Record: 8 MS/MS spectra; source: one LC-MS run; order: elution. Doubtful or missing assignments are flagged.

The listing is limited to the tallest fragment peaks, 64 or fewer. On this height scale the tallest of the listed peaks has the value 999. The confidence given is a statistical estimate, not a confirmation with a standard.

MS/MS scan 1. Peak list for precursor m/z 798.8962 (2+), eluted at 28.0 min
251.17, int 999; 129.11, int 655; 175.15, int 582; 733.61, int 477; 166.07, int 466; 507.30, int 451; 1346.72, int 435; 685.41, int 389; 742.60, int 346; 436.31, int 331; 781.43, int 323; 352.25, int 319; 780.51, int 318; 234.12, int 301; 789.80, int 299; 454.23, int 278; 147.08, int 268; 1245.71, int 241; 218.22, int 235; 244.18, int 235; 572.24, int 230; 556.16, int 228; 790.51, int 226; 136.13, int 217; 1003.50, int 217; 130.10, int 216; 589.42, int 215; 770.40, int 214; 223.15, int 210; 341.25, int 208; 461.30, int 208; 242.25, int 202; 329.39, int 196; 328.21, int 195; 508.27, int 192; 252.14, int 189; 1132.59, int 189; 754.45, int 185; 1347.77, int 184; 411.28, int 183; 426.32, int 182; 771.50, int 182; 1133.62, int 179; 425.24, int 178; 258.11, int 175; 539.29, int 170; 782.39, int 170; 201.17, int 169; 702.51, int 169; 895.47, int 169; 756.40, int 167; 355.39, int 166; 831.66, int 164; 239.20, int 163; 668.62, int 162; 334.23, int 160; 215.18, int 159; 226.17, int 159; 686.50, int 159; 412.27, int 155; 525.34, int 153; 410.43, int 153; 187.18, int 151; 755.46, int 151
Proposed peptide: IHTLED[Carbamidomethyl]ELQNEAK (prob. 0.45); or IHTLEDE[Carbamidomethyl]LQNEAK (prob. 0.25); or IHTLE[Carbamidomethyl]DELQNEAK (prob. 0.05); or another sequence or form (prob. 0.25)
Peaks accounted for for the first candidate:
| m/z | ion |
|---|---|
| 147.08 | y1 |
| 218.22 | y2 |
| 461.30 | y4 |
| 589.42 | y5 |
| 702.51 | y6 |
| 1003.50 | y8 |
| 1132.59 | y9 |
| 1245.71 | y10 |
| 1346.72 | y11 |
| 742.60 | y12 2+ |
| 251.17 | b2 |
| 352.25 | b3 |
| 895.47 | b7 |
| 129.11 | y1-H2O |
| 201.17 | y2-NH3 |
| 685.41 | y6-NH3 |
| 334.23 | b3-H2O |
| 223.15 | a2 |
| 789.80 | p-H2O 2+ |
| 686.50 | y6-NH3 13C |
| 1347.77 | y11 13C |

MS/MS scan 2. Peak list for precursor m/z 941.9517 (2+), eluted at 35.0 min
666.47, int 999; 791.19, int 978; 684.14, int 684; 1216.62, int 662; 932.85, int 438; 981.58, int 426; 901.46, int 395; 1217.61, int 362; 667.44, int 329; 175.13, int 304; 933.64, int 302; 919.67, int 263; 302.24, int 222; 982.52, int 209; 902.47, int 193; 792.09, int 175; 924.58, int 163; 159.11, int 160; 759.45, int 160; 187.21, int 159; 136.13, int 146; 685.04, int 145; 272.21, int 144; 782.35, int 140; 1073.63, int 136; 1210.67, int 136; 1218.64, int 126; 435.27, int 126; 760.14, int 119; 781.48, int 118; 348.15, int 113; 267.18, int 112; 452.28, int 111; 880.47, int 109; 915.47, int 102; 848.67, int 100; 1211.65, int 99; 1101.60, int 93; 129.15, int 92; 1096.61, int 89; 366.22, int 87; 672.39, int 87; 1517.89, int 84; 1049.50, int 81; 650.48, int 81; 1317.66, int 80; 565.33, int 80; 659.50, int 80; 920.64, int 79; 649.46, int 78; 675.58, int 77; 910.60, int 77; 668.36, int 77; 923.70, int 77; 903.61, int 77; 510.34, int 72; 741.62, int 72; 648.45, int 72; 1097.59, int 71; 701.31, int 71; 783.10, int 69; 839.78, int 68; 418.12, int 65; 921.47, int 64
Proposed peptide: SVDVDRNDTVDTLYNR as its M+1 isotope (prob. 0.99)
Peaks accounted for:
| m/z | ion |
|---|---|
| 175.13 | y1 |
| 452.28 | y3 |
| 565.33 | y4 |
| 666.47 | y5 |
| 781.48 | y6 |
| 880.47 | y7 |
| 981.58 | y8 |
| 1096.61 | y9 |
| 1210.67 | y10 |
| 684.14 | y11 2+ |
| 741.62 | y12 2+ |
| 791.19 | y13 2+ |
| 848.67 | y14 2+ |
| 187.21 | b2 |
| 302.24 | b3 |
| 672.39 | b6 |
| 901.46 | b8 |
| 1101.60 | b10 |
| 1216.62 | b11 |
| 1317.66 | b12 |
| 659.50 | b12 2+ |
| 272.21 | y2-NH3 |
| 435.27 | y3-NH3 |
| 648.45 | y5-H2O |
| 649.46 | y5-NH3 |
| 159.11 | a2 |
| 1073.63 | a10 |
| 932.85 | p-H2O 2+ |
| 136.13 | immonium Y |
| 667.44 | y5 13C |
| 902.47 | b8 13C |
| 982.52 | y8 13C |
| 1097.59 | y9 13C |
| 1211.65 | y10 13C |
| 1217.61 | b11 13C |

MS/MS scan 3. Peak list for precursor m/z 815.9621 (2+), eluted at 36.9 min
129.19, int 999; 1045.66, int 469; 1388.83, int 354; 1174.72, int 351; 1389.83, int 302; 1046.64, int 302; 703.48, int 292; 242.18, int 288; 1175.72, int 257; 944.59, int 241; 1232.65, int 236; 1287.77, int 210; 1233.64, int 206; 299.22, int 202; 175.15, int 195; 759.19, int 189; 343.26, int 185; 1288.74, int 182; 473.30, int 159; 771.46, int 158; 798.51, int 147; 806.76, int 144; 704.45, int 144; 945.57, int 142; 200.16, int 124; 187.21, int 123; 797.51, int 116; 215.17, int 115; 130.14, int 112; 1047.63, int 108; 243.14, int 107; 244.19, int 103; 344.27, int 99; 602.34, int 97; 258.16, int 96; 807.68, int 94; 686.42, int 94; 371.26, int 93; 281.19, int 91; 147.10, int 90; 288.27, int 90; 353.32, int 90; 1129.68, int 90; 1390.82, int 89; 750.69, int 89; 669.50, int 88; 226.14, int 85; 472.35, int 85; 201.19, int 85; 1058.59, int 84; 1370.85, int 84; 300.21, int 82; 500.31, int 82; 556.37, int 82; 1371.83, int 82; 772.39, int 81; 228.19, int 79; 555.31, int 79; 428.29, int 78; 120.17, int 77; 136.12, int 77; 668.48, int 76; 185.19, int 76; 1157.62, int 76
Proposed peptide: IKTLETQLTEANIR as its M+1 isotope (prob. 0.99)
Peaks accounted for:
| m/z | ion |
|---|---|
| 175.15 | y1 |
| 288.27 | y2 |
| 473.30 | y4 |
| 602.34 | y5 |
| 703.48 | y6 |
| 944.59 | y8 |
| 1045.66 | y9 |
| 1174.72 | y10 |
| 1287.77 | y11 |
| 1388.83 | y12 |
| 759.19 | y13 2+ |
| 242.18 | b2 |
| 343.26 | b3 |
| 798.51 | y7-H2O |
| 1370.85 | y12-H2O |
| 668.48 | b6-H2O |
| 669.50 | b6-NH3 |
| 797.51 | b7-NH3 |
| 428.29 | a4 |
| 1129.68 | a10 |
| 686.42 | b6 or y6-NH3 |
| 806.76 | p-H2O 2+ |
| 704.45 | y6 13C |
| 945.57 | y8 13C |
| 1046.64 | y9 13C |
| 1175.72 | y10 13C |
| 1288.74 | y11 13C |
| 1389.83 | y12 13C |

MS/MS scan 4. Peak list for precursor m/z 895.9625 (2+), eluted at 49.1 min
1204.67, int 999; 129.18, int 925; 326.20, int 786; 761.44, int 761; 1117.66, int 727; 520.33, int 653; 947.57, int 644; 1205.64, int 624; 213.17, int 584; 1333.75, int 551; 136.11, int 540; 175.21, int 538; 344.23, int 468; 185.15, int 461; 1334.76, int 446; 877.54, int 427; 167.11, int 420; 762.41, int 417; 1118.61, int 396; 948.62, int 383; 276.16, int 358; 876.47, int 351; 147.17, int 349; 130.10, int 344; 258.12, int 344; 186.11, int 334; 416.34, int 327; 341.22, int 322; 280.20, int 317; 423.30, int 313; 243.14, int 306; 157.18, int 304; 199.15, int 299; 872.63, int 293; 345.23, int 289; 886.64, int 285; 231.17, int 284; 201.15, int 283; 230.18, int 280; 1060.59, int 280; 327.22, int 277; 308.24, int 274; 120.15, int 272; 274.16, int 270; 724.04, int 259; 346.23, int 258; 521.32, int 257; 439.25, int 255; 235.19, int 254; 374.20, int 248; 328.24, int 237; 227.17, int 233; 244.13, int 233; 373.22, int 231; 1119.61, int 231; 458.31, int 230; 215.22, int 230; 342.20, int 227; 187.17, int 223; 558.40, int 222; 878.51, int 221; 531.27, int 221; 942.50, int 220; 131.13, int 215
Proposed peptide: ETLLESGLADTEDIKR as its M+1 isotope (prob. 0.99)
Peaks accounted for:
| m/z | ion |
|---|---|
| 175.21 | y1 |
| 416.34 | y3 |
| 761.44 | y6 |
| 876.47 | y7 |
| 947.57 | y8 |
| 1060.59 | y9 |
| 1117.66 | y10 |
| 1204.67 | y11 |
| 1333.75 | y12 |
| 724.04 | y13 2+ |
| 231.17 | b2 |
| 344.23 | b3 |
| 157.18 | y1-H2O |
| 213.17 | b2-H2O |
| 326.20 | b3-H2O |
| 439.25 | b4-H2O |
| 558.40 | a5 |
| 531.27 | y4 or y9 2+ |
| 886.64 | p-H2O 2+ |
| 762.41 | y6 13C |
| 948.62 | y8 13C |
| 1118.61 | y10 13C |
| 1205.64 | y11 13C |
| 1334.76 | y12 13C |

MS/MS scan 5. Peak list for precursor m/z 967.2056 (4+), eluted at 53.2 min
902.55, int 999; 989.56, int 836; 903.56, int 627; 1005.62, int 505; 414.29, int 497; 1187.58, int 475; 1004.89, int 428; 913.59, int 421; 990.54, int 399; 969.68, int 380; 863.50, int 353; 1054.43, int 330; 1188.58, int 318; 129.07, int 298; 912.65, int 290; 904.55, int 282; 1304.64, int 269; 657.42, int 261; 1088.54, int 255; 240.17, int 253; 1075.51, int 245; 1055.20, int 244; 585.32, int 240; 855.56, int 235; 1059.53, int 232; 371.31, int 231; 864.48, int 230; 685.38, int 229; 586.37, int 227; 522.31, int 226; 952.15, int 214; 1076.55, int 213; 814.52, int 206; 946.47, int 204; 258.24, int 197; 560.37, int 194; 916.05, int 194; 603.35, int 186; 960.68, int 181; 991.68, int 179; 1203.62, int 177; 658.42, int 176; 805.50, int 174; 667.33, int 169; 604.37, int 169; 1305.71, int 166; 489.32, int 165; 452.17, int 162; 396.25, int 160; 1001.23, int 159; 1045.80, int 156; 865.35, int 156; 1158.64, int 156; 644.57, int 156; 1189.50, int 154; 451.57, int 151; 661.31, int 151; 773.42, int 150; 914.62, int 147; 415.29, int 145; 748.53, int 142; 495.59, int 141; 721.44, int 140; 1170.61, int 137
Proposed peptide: AKDATEDAGSLQPSTTEGAAVVEC[Carbamidomethyl]TATDVSPGSTAGDVAK as its M+1 isotope (prob. 0.90)
Peaks accounted for:
| m/z | ion |
|---|---|
| 489.32 | y5 |
| 560.37 | y6 |
| 661.31 | y7 |
| 748.53 | y8 |
| 805.50 | y9 |
| 902.55 | y10 |
| 989.56 | y11 |
| 1088.54 | y12 |
| 1203.62 | y13 |
| 1304.64 | y14 |
| 946.47 | b10 |
| 1059.53 | b11 |
| 1187.58 | b12 |
| 916.05 | b19 2+ |
| 1001.23 | b21 2+ |
| 414.29 | y4-H2O |
| 1170.61 | b12-NH3 |
| 903.56 | y10 13C |
| 990.54 | y11 13C |
| 1188.58 | b12 13C |
| 1305.71 | y14 13C |

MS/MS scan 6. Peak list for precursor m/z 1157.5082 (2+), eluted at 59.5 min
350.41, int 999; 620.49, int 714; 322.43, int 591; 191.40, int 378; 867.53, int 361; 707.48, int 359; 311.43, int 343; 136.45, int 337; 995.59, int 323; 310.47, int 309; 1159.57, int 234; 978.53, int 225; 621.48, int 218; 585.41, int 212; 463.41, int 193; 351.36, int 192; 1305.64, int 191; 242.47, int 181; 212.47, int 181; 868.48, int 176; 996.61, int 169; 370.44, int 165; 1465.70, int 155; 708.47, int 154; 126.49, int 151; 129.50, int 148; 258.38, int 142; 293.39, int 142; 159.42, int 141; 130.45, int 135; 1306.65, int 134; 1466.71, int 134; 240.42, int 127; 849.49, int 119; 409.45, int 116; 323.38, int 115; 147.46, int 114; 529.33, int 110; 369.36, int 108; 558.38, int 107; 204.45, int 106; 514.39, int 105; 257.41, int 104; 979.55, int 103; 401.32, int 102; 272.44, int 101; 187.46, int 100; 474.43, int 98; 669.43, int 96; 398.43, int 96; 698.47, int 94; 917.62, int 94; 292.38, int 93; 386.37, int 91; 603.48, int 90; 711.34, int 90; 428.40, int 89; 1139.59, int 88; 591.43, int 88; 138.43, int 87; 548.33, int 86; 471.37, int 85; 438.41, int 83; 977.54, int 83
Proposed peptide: YWLQQEC[Carbamidomethyl]FYQC[Carbamidomethyl]SPNVYK as its M+1 isotope (prob. 0.98)
Peaks accounted for:
| m/z | ion |
|---|---|
| 310.47 | y2 |
| 409.45 | y3 |
| 620.49 | y5 |
| 707.48 | y6 |
| 867.53 | y7 |
| 995.59 | y8 |
| 1305.64 | y10 |
| 1465.70 | y11 |
| 350.41 | b2 |
| 463.41 | b3 |
| 591.43 | b4 |
| 292.38 | y2-H2O |
| 603.48 | y5-NH3 |
| 849.49 | y7-H2O |
| 977.54 | y8-H2O |
| 978.53 | y8-NH3 |
| 322.43 | a2 |
| 351.36 | b2 13C |
| 621.48 | y5 13C |
| 708.47 | y6 13C |
| 868.48 | y7 13C |
| 979.55 | y8-NH3 13C |
| 996.61 | y8 13C |
| 1306.65 | y10 13C |
| 1466.71 | y11 13C |

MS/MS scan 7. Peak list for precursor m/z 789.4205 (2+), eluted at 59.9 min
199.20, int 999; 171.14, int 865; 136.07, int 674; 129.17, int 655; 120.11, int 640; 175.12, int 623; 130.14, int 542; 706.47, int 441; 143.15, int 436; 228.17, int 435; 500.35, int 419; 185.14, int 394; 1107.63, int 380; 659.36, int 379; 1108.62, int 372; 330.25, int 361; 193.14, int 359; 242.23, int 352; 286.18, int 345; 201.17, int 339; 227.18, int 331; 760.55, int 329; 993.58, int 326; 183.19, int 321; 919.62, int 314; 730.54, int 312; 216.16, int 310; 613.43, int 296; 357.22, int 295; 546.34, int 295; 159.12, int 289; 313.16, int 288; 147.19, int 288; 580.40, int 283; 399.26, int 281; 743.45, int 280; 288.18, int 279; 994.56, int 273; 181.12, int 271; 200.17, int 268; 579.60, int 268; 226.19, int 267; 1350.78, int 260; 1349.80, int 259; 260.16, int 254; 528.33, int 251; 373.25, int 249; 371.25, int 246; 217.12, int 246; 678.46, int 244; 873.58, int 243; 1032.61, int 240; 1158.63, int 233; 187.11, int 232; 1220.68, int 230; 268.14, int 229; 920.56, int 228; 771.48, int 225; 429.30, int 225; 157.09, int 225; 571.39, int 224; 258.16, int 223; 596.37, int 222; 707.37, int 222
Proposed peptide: VQELNSEVLNYLR as its M+1 isotope (prob. 0.99)
Peaks accounted for:
| m/z | ion |
|---|---|
| 175.12 | y1 |
| 288.18 | y2 |
| 678.46 | y5 |
| 993.58 | y8 |
| 1107.63 | y9 |
| 1220.68 | y10 |
| 1349.80 | y11 |
| 228.17 | b2 |
| 357.22 | b3 |
| 157.09 | y1-H2O |
| 136.07 | immonium Y |
| 1350.78 | y11 13C |

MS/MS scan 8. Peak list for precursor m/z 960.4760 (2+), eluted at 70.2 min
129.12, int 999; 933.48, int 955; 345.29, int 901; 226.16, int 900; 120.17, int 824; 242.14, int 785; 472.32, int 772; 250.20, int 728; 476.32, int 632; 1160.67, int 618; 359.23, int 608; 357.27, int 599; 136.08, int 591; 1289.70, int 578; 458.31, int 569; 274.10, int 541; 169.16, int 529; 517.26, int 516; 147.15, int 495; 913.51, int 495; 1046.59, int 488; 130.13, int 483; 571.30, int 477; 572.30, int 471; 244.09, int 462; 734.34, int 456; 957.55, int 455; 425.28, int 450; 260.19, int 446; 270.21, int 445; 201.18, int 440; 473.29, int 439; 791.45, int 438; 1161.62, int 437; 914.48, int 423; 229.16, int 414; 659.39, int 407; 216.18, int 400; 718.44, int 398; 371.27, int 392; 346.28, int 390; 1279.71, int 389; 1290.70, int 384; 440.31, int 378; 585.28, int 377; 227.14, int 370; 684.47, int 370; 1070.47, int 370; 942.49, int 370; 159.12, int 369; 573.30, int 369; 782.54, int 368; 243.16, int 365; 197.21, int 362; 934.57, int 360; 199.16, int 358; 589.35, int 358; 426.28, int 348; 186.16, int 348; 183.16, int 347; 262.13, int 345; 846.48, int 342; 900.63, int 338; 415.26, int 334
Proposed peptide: LC[Carbamidomethyl]NELENLTNELSELK as its M+1 isotope (prob. 0.99)
Peaks accounted for:
| m/z | ion |
|---|---|
| 147.15 | y1 |
| 260.19 | y2 |
| 476.32 | y4 |
| 589.35 | y5 |
| 718.44 | y6 |
| 933.48 | y8 |
| 1046.59 | y9 |
| 1160.67 | y10 |
| 1289.70 | y11 |
| 274.10 | b2 |
| 517.26 | b4 |
| 129.12 | y1-H2O |
| 934.57 | y8 13C |
| 1161.62 | y10 13C |
| 1290.70 | y11 13C |

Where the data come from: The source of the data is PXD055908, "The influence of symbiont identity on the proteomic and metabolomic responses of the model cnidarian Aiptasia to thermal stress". Source species: Exaiptasia diaphana. The sample: material: host tissue fraction (symbionts removed). Digestion of the proteins employed trypsin. Acquisition details: instrument Orbitrap Fusion Lumos, fragmentation HCD. Expect fragment mass errors of up to 0.5 m/z.